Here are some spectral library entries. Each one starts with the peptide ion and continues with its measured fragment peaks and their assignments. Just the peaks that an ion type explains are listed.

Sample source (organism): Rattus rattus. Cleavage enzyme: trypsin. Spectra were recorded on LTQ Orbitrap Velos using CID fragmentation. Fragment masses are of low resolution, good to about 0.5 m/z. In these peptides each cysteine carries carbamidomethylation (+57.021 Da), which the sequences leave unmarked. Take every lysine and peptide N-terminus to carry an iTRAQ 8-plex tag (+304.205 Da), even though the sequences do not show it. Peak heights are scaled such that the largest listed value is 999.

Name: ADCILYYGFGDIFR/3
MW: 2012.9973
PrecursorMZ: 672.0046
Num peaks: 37
322.35 162 y2
376.37 41 b1
435.30 82 y3
439.29 246 b5++
488.03 178 y8++
491.29 55 b2
550.33 379 y4
551.32 81 y4 M+1
560.30 75 y9-H2O++
569.37 228 y9++
589.32 38 y5-H2O
602.51 307 b7++
607.35 734 y5
608.35 252 y5 M+1
630.97 495 b8++
704.58 244 b9++
732.83 132 b10++
754.49 500 y6
755.41 165 y6 M+1
764.47 441 b4
765.47 77 b4 M+1
790.68 180 b11++
811.47 999 y7
812.48 509 y7 M+1
847.24 287 b12++
877.57 850 b5
878.58 205 b5 M+1
920.81 156 b13++
974.55 406 y8
975.63 210 y8 M+1
1040.58 716 b6
1041.56 260 b6 M+1
1137.57 133 y9
1138.64 116 y9 M+1
1203.76 88 b7
1260.62 136 b8
1261.60 76 b8 M+1
Reliability: 99%

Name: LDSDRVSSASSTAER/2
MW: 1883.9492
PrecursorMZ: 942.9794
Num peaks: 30
418.41 310 b1
533.38 999 b2
534.36 130 b2 M+1
576.00 357 y11++
650.33 113 y6
677.11 930 y13++
721.44 131 y7
734.46 269 y14++
735.49 902 b4
736.52 234 b4 M+1
808.49 161 y8
891.55 103 b5
895.60 419 y9
994.58 519 y10
995.58 181 y10 M+1
1132.65 175 y11-H2O
1133.66 207 y11-NH3
1134.64 146 y11-NH3 M+1
1150.66 593 y11
1151.65 221 y11 M+1
1304.68 94 b10-H2O
1334.66 180 y13-H2O
1335.68 233 y13-NH3
1352.62 206 y13
1353.64 140 y13 M+1
1450.68 130 y14-NH3
1682.89 117 a14
1692.88 124 b14-H2O
1710.86 568 b14
1711.86 321 b14 M+1
Reliability: 99%

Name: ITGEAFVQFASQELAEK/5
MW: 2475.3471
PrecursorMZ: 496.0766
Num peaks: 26
290.84 170 y2++
326.40 286 y3++
418.37 704 b1
419.35 121 b1 M+1
451.37 999 y1
452.43 171 y1 M+1
519.39 155 b2
554.93 325 y7++
575.75 79 b8++
576.38 86 b3
580.37 718 y2
581.38 188 y2 M+1
590.45 308 y8++
633.42 101 y3-H2O
649.66 159 b9++
651.45 368 y3
652.41 86 y3 M+1
664.10 616 y9++
685.08 138 b10++
687.45 78 b4-H2O
705.53 163 b4
728.15 227 y10++
747.49 89 y4-NH3
776.52 263 b5
857.18 276 b13++
923.58 139 b6
Reliability: 99%